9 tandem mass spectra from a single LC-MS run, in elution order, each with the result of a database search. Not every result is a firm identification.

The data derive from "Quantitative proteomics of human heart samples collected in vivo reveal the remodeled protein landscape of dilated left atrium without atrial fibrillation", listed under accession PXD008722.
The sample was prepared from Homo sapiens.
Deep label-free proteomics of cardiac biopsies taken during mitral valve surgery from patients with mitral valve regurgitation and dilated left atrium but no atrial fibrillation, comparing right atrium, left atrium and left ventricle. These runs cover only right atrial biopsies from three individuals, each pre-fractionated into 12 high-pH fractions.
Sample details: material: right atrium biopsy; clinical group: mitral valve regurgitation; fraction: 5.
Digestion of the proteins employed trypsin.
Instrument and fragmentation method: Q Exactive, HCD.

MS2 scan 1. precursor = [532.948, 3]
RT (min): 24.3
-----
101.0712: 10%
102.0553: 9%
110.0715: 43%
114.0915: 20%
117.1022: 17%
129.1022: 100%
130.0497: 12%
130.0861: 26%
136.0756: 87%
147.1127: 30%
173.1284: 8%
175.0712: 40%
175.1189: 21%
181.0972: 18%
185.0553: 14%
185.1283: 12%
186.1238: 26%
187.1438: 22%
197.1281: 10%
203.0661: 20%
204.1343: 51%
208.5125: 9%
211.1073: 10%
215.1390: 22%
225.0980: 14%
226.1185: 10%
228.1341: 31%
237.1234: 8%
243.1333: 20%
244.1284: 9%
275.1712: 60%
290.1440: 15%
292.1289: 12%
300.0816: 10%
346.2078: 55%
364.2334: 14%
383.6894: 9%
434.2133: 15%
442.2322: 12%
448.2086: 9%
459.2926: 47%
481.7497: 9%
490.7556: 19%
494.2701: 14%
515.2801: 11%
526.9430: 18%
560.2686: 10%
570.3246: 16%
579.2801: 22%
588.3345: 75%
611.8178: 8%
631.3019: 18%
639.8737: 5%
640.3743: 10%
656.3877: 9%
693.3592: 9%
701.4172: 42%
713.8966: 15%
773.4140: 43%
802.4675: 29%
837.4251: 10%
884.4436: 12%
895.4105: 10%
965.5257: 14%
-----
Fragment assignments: 102.0553 (immonium E), 129.1022 (y1-H2O), 130.0861 (y1-NH3), 136.0756 (immonium Y), 147.1127 (y1), 175.0712 (a2), 185.0553 (b2-H2O), 185.1283 (int(IA)), 186.1238 (y2-H2O), 187.1438 (int(TL-CO)), 197.1281 (int(TL-H2O)), 203.0661 (b2), 204.1343 (y2), 215.1390 (int(TL)), 243.1333 (int(LE)), 244.1284 (int(DK)), 275.1712 (y3), 300.0816 (b3-H2O), 346.2078 (y4), 448.2086 (b8²⁺), 459.2926 (y5), 494.2701 (y14³⁺), 526.9430 (prec-NH3³⁺), 560.2686 (b10-H2O²⁺), 570.3246 (y6-H2O), 588.3345 (y6), 631.3019 (b6), 639.8737 (y12²⁺), 640.3743 (y12²⁺ M+1), 701.4172 (y7), 802.4675 (y8), 895.4105 (b8), 965.5257 (y9)
Interpretation: DSDKGKYTLEIAAGK as its M+1 isotope (prob. 99%)
Elemental formula: C69H114N18O25
Calculated monoisotopic mass: 1594.8203 Da
Organism: Homo sapiens
Precursor neutral mass: 1595.822 Da (M+1 peak)

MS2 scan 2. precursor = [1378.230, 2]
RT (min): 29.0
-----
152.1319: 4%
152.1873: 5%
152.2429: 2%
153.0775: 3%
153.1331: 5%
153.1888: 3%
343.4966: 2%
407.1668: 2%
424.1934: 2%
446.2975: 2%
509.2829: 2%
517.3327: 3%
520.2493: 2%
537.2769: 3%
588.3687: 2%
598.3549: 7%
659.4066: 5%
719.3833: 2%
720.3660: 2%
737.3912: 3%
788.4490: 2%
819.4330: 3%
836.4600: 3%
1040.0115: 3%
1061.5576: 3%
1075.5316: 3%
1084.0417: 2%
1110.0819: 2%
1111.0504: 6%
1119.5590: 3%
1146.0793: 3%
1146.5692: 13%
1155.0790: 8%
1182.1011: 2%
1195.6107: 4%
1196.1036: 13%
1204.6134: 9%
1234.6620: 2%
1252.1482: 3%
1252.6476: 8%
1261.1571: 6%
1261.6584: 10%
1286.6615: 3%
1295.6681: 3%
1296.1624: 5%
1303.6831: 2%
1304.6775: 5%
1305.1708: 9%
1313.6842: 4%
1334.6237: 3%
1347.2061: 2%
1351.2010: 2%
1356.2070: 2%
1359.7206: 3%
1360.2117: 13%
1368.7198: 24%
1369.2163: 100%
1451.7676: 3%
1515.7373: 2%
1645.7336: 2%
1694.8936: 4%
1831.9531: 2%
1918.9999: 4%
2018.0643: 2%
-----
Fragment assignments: 407.1668 (b4-NH3), 424.1934 (b4), 446.2975 (y4), 509.2829 (a5), 517.3327 (y5), 520.2493 (b5-NH3), 537.2769 (b5), 588.3687 (y6), 659.4066 (y7), 719.3833 (b7-H2O), 720.3660 (b7-NH3), 737.3912 (b7), 788.4490 (y8), 819.4330 (b8-NH3), 836.4600 (b8), 1040.0115 (b19-NH3²⁺), 1061.5576 (y10), 1075.5316 (b20-NH3²⁺), 1084.0417 (b20²⁺), 1111.0504 (b21-NH3²⁺), 1119.5590 (b21²⁺), 1146.0793 (b22-H2O²⁺), 1146.5692 (b22-NH3²⁺), 1155.0790 (b22²⁺), 1195.6107 (b23-H2O²⁺), 1196.1036 (b23-NH3²⁺), 1204.6134 (b23²⁺), 1234.6620 (y23²⁺), 1252.1482 (b24-H2O²⁺), 1252.6476 (b24-NH3²⁺), 1261.1571 (b24²⁺), 1261.6584 (b24²⁺ M+1), 1286.6615 (b12-NH3), 1295.6681 (b25-H2O²⁺), 1296.1624 (b25-NH3²⁺), 1303.6831 (b12), 1304.6775 (b25²⁺), 1305.1708 (y25-NH3²⁺), 1313.6842 (y25²⁺), 1368.7198 (prec-H2O²⁺), 1369.2163 (prec-NH3²⁺), 1451.7676 (y14), 1694.8936 (y16), 1831.9531 (y17), 1918.9999 (y18), 2018.0643 (y19)
Interpretation: QGTHITVVSHSRPVGHC(cam)LEAAAVLSK as its M+1 isotope (prob. 99%)
Elemental formula: C118H196N38O36S
Calculated monoisotopic mass: 2753.4395 Da
Organism: Homo sapiens
Precursor neutral mass: 2754.445 Da (M+1 peak)

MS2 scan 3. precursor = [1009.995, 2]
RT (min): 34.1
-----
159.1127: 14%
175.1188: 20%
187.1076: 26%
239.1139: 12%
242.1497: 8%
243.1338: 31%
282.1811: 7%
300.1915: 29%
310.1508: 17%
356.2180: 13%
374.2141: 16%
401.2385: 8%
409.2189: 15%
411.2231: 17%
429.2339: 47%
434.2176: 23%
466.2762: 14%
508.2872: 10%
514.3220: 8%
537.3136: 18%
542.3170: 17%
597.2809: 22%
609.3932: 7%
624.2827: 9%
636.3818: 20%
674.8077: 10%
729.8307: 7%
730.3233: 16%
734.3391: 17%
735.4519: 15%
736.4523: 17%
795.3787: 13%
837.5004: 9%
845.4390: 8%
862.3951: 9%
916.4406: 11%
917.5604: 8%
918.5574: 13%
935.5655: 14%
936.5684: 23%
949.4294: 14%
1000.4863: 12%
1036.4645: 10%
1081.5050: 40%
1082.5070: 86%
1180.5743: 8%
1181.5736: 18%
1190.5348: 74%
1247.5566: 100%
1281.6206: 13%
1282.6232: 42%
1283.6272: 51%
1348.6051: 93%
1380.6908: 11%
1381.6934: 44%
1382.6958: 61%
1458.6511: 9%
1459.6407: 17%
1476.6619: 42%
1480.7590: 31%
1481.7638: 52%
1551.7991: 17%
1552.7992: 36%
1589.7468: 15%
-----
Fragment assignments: 159.1127 (a2), 175.1188 (y1), 187.1076 (b2), 242.1497 (int(LQ)), 243.1338 (int(LE)), 282.1811 (b3-H2O), 300.1915 (b3), 356.2180 (int(LEL)), 401.2385 (a4), 411.2231 (b4-H2O), 429.2339 (b4), 434.2176 (y4), 514.3220 (a5), 542.3170 (b5), 597.2809 (y5), 624.2827 (y12²⁺), 674.8077 (y13²⁺), 729.8307 (y14-H2O²⁺), 730.3233 (y14-NH3²⁺), 734.3391 (y6), 795.3787 (y15²⁺), 862.3951 (y7), 916.4406 (y17²⁺), 949.4294 (y8), 1000.4863 (prec-H2O²⁺), 1036.4645 (y9), 1190.5348 (y11), 1247.5566 (y12), 1348.6051 (y13), 1458.6511 (y14-H2O), 1459.6407 (y14-NH3), 1476.6619 (y14), 1589.7468 (y15)
Interpretation: SVLELQTGPGSSQHYGAMR as its M+1 isotope (prob. 99%)
Elemental formula: C85H136N26O29S
Calculated monoisotopic mass: 2016.9687 Da
Organism: Homo sapiens
Precursor neutral mass: 2017.975 Da (M+1 peak)

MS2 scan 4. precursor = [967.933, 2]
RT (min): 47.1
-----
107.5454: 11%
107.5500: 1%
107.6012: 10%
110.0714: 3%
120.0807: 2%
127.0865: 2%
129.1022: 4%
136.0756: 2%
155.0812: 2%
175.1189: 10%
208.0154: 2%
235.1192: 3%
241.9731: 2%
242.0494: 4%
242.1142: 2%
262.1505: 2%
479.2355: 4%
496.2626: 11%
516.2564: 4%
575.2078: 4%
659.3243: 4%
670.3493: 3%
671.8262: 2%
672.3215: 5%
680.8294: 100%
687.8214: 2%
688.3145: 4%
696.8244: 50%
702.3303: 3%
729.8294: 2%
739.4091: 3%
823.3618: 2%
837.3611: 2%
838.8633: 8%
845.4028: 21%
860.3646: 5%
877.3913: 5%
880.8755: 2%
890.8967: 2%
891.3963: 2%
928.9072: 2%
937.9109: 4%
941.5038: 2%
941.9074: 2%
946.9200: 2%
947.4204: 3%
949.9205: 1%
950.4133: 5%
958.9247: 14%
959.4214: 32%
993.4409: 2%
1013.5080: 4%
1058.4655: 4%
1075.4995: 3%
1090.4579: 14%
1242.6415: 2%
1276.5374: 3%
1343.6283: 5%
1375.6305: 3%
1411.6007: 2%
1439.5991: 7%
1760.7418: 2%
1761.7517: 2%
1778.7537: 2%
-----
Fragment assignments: 110.0714 (immonium H), 120.0807 (immonium F), 127.0865 (a2), 136.0756 (immonium Y), 155.0812 (b2), 175.1189 (y1), 235.1192 (int(PH)), 242.1142 (b3), 262.1505 (y2), 479.2355 (y4-NH3), 496.2626 (y4), 516.2564 (int(DPFR)), 575.2078 (b5), 659.3243 (y5), 671.8262 (y10-H2O²⁺), 672.3215 (y10-NH3²⁺), 680.8294 (y10²⁺), 702.3303 (int(PFRDW)), 729.8294 (y11-NH3²⁺), 837.3611 (b13²⁺), 838.8633 (y12-NH3²⁺), 845.4028 (y6), 880.8755 (b14²⁺), 890.8967 (y13²⁺), 891.3963 (y13²⁺ M+1), 958.9247 (prec-H2O²⁺), 959.4214 (prec-NH3²⁺), 1090.4579 (b9), 1276.5374 (b10), 1343.6283 (y10-NH3), 1411.6007 (a11), 1439.5991 (b11), 1760.7418 (b14), 1761.7517 (b14 M+1)
Interpretation: GPSW(diox)DPFRDWYPHSR (prob. 90%)
Elemental formula: C89H115N25O25
Calculated monoisotopic mass: 1933.8496 Da
Organism: Homo sapiens
Precursor neutral mass: 1933.851 Da

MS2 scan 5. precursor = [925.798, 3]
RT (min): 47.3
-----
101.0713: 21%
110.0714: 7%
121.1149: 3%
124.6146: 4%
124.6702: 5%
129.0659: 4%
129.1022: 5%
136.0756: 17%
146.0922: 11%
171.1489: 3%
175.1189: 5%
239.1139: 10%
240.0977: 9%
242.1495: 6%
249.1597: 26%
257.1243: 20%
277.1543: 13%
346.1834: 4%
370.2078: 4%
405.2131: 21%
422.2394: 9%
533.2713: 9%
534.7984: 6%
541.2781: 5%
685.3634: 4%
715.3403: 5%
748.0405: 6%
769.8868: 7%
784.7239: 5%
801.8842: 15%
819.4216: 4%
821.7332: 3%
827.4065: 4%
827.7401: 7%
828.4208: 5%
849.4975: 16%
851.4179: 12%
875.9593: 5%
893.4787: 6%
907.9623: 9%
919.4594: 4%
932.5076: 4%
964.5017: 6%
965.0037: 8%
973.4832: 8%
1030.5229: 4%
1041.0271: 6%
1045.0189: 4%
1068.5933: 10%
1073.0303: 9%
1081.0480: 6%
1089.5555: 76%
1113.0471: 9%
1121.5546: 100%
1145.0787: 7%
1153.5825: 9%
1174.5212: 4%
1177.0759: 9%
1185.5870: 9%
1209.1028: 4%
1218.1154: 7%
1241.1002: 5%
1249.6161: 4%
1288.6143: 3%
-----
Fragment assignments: 101.0713 (immonium Q), 136.0756 (immonium Y), 175.1189 (y1), 242.1495 (int(LQ)), 249.1597 (a2), 257.1243 (int(QQ)), 277.1543 (b2), 346.1834 (y3), 370.2078 (int(LQQ)), 405.2131 (b3), 533.2713 (b4), 534.7984 (y9²⁺), 541.2781 (int(PGC(cam)LL)), 685.3634 (y6), 769.8868 (y14-CH4SO²⁺), 801.8842 (y14²⁺), 819.4216 (y15-CH4SO²⁺), 851.4179 (y15²⁺), 875.9593 (y16-CH4SO²⁺), 907.9623 (y16²⁺), 919.4594 (prec-H2O³⁺), 932.5076 (y17-CH4SO²⁺), 964.5017 (y17²⁺), 965.0037 (y17²⁺ M+1), 1041.0271 (y19-CH4SO²⁺), 1068.5933 (y9), 1073.0303 (y19²⁺), 1089.5555 (y20-CH4SO²⁺), 1113.0471 (y20-NH3²⁺), 1121.5546 (y20²⁺), 1153.5825 (y21-CH4SO²⁺), 1177.0759 (y21-NH3²⁺), 1185.5870 (y21²⁺), 1241.1002 (y22-NH3²⁺), 1249.6161 (y22²⁺)
Interpretation: YLQQPGC(cam)LLVGTNM(ox)DNRLPLENGR as its M+1 isotope (prob. 99%)
Elemental formula: C117H192N36O38S2
Calculated monoisotopic mass: 2773.3640 Da
Organism: Homo sapiens
Precursor neutral mass: 2774.372 Da (M+1 peak)

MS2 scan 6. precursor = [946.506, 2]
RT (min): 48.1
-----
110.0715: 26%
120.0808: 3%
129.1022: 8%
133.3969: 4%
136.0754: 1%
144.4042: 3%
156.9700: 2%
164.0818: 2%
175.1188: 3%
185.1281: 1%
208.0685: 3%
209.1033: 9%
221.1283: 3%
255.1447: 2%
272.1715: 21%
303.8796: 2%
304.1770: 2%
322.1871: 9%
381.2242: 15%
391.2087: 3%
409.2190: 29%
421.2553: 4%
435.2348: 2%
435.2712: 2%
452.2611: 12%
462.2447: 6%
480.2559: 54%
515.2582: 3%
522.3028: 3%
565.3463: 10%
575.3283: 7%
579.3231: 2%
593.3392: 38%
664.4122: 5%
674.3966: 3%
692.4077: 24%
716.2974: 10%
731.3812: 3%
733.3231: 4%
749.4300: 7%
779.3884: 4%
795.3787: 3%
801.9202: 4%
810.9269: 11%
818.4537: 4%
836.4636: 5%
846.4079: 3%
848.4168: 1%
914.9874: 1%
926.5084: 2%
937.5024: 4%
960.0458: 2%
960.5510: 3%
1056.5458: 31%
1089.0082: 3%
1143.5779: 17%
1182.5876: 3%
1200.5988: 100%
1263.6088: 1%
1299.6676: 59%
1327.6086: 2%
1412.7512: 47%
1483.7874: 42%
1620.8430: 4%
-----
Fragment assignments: 110.0715 (immonium H), 175.1188 (y1), 185.1281 (int(AL)), 209.1033 (int(HA)), 255.1447 (y2-NH3), 272.1715 (y2), 322.1871 (int(LHA)), 381.2242 (a4), 391.2087 (b4-H2O), 409.2190 (b4), 421.2553 (int(HALV)), 435.2712 (int(LHAL)), 452.2611 (a5), 462.2447 (b5-H2O), 480.2559 (b5), 515.2582 (y5), 565.3463 (a6), 575.3283 (b6-H2O), 593.3392 (b6), 664.4122 (a7), 674.3966 (b7-H2O), 692.4077 (b7), 716.2974 (y6-NH3), 733.3231 (y6), 749.4300 (b8), 801.9202 (b16-H2O²⁺), 810.9269 (b16²⁺), 818.4537 (b9-H2O), 836.4636 (b9), 846.4079 (y7), 937.5024 (prec-H2O²⁺), 1056.5458 (y9), 1143.5779 (y10), 1182.5876 (y11-H2O), 1200.5988 (y11), 1299.6676 (y12), 1412.7512 (y13), 1483.7874 (y14), 1620.8430 (b16)
Interpretation: ASLHALVGSPIIW(diox)GGEPR (prob. 90%)
Elemental formula: C85H134N24O25
Calculated monoisotopic mass: 1890.9952 Da
Precursor neutral mass: 1890.997 Da

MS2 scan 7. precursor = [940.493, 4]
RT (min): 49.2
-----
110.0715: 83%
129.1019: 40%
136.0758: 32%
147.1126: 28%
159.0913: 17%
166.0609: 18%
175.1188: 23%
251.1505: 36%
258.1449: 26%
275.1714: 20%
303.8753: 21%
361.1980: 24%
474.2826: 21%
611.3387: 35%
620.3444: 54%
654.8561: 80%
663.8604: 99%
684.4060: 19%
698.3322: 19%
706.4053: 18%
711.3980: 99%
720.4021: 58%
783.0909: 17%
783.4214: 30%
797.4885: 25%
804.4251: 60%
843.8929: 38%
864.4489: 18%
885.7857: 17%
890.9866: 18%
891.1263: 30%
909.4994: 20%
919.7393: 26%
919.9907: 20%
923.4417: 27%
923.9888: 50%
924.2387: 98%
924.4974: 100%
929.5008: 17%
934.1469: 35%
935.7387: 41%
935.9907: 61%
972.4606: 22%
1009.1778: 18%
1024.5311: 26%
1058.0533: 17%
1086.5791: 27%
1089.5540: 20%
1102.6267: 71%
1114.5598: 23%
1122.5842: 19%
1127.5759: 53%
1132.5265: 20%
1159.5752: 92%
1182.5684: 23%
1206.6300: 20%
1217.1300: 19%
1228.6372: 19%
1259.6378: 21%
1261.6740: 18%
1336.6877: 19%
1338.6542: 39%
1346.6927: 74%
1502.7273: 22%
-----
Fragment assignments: 110.0715 (immonium H), 129.1019 (y1-H2O), 136.0758 (immonium Y), 147.1126 (y1), 258.1449 (y2-NH3), 275.1714 (y2), 611.3387 (b11-H2O²⁺), 620.3444 (b11²⁺), 654.8561 (b12-H2O²⁺), 663.8604 (b12²⁺), 684.4060 (b6), 711.3980 (b13-H2O²⁺), 720.4021 (b13²⁺), 797.4885 (b7), 804.4251 (b22³⁺), 885.7857 (y24³⁺), 891.1263 (b24³⁺), 923.9888 (prec-CH4SO⁴⁺), 924.2387 (prec-CH4SO⁴⁺ M+1), 924.4974 (prec-CH4SO⁴⁺ M+2), 935.7387 (prec-NH3⁴⁺), 935.9907 (prec-NH3⁴⁺ M+1), 1009.1778 (b27³⁺), 1086.5791 (y10), 1102.6267 (b10), 1127.5759 (y21-CH4SO²⁺), 1159.5752 (y21²⁺), 1259.6378 (y23²⁺), 1346.6927 (y12)
Interpretation: RSEVVILFSAHSLPM(ox)SVVNRGDPYPQEVSATVQK as its M+2 isotope (prob. 85%)
Elemental formula: C165H266N46O52S
Calculated monoisotopic mass: 3755.9305 Da
Organism: Homo sapiens
Precursor neutral mass: 3757.943 Da (M+2 peak)

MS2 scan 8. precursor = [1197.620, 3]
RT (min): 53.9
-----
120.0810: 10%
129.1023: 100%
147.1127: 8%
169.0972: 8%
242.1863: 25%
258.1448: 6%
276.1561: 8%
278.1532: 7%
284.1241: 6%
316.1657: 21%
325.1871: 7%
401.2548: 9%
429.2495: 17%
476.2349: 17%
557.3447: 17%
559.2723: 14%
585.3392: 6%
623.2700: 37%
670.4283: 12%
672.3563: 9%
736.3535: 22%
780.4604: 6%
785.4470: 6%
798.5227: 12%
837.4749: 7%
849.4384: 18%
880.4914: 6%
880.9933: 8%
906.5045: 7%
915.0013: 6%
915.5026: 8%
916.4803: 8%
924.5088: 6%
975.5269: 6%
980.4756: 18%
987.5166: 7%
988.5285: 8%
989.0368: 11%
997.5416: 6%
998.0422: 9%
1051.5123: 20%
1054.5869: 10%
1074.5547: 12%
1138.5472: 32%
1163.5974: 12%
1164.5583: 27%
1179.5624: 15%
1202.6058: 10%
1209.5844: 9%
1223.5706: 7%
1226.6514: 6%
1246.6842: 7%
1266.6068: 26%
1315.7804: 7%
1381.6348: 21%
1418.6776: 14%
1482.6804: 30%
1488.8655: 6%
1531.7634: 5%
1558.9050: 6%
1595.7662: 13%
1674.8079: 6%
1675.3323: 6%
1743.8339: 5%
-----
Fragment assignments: 120.0810 (immonium F), 129.1023 (y1-H2O), 147.1127 (y1), 169.0972 (int(PA)), 242.1863 (b2), 258.1448 (y2-H2O), 276.1561 (y2), 316.1657 (int(PAF)), 429.2495 (int(PAFI)), 476.2349 (y4), 557.3447 (b5), 559.2723 (y5-CH4SO), 623.2700 (y5), 670.4283 (b6), 672.3563 (y6-CH4SO), 736.3535 (y6), 798.5227 (b7), 849.4384 (y7), 880.4914 (b17²⁺), 880.9933 (b17²⁺ M+1), 915.0013 (b18-H2O²⁺), 915.5026 (b18-H2O²⁺ M+1), 916.4803 (y8-CH4SO), 980.4756 (y8), 987.5166 (y9-CH4SO), 988.5285 (b19-H2O²⁺), 989.0368 (b19-H2O²⁺ M+1), 997.5416 (b19²⁺), 998.0422 (b19²⁺ M+1), 1051.5123 (y9), 1074.5547 (y10-CH4SO), 1138.5472 (y10), 1202.6058 (y12-CH4SO), 1209.5844 (y11), 1266.6068 (y12), 1315.7804 (b12), 1381.6348 (y13), 1418.6776 (y14-CH4SO), 1482.6804 (y14), 1531.7634 (y15-CH4SO), 1558.9050 (b15), 1595.7662 (y15)
Interpretation: LKPAFIKPYGTVTAANSSFLTDGASAMLIM(ox)AEEK as its M+2 isotope (prob. 95%)
Elemental formula: C161H258N38O50S2
Calculated monoisotopic mass: 3587.8255 Da
Organism: Homo sapiens
Precursor neutral mass: 3589.838 Da (M+2 peak)

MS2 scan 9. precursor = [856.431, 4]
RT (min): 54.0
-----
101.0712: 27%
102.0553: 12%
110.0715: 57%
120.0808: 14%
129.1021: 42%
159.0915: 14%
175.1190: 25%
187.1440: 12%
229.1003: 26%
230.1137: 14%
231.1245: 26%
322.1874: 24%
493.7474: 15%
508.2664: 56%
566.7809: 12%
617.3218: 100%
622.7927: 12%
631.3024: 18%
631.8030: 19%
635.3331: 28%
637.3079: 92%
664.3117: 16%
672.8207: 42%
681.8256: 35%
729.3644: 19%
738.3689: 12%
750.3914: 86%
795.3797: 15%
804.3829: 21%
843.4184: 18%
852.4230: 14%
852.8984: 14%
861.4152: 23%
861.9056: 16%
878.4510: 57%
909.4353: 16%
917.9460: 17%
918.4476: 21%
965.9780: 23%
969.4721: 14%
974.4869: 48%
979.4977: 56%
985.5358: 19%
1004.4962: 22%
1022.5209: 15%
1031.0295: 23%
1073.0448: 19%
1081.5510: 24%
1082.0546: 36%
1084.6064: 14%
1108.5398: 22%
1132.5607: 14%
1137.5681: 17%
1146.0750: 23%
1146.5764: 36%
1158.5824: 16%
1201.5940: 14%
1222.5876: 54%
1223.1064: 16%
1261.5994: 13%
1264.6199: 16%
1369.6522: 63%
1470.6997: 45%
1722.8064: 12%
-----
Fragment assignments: 101.0712 (immonium Q), 102.0553 (immonium E), 110.0715 (immonium H), 120.0808 (immonium F), 159.0915 (immonium W), 175.1190 (y1), 229.1003 (a2), 230.1137 (int(TQ)), 322.1874 (y2), 493.7474 (b9-H2O²⁺), 508.2664 (y3), 566.7809 (b10²⁺), 617.3218 (b5-H2O), 622.7927 (b11-NH3²⁺), 631.3024 (b11²⁺), 631.8030 (b11²⁺ M+1), 635.3331 (b5), 637.3079 (y4), 672.8207 (b12-H2O²⁺), 681.8256 (b12²⁺), 729.3644 (b13-H2O²⁺), 738.3689 (b13²⁺), 750.3914 (y5), 795.3797 (y12-H2O²⁺), 804.3829 (y12²⁺), 852.8984 (y13-NH3²⁺), 878.4510 (y6), 909.4353 (y14-NH3²⁺), 917.9460 (y14²⁺), 918.4476 (y14²⁺ M+1), 965.9780 (y15-NH3²⁺), 974.4869 (y15²⁺), 979.4977 (y7), 1004.4962 (b9), 1022.5209 (y16-NH3²⁺), 1031.0295 (y16²⁺), 1073.0448 (y17-NH3²⁺), 1081.5510 (y17²⁺), 1082.0546 (y17²⁺ M+1), 1108.5398 (y8), 1132.5607 (b10), 1137.5681 (y18-NH3²⁺), 1146.0750 (y18²⁺), 1146.5764 (y18²⁺ M+1), 1201.5940 (y19-NH3²⁺), 1222.5876 (y9), 1261.5994 (b11), 1264.6199 (b22-NH3²⁺), 1369.6522 (y10), 1470.6997 (y11)
Interpretation: C(pyrocam)IIKHPNGTQETILLNHTFNETQIEWFR (prob. 70%)
Precursor neutral mass: 3421.695 Da